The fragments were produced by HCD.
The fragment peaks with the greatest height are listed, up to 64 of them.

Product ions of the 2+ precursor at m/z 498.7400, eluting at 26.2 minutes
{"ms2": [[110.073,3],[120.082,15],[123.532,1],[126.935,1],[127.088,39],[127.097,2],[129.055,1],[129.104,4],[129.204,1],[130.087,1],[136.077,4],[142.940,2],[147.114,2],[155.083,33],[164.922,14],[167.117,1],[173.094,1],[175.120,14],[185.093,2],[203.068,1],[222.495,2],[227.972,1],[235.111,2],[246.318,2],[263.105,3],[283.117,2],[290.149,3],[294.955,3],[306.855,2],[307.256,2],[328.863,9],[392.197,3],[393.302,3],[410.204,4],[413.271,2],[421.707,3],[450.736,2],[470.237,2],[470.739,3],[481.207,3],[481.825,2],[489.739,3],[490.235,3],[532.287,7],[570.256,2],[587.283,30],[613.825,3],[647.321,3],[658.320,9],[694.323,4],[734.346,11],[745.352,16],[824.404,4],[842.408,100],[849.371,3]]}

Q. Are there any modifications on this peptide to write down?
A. None to report.

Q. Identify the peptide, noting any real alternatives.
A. GPPSAPAEDR
Assignment confidence: probable, 90%

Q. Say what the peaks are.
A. a2 at 127.088, b2 at 155.083, y1 at 175.120, internal-PS at 185.093, y2 at 290.149, b5-H2O at 392.197, b5 at 410.204, y8²⁺ at 421.707, y9²⁺ at 470.237, precursor-H2O²⁺ at 489.739, y5-NH3 at 570.256, y5 at 587.283, y6 at 658.320, y7 at 745.352, y8-H2O at 824.404, y8 at 842.408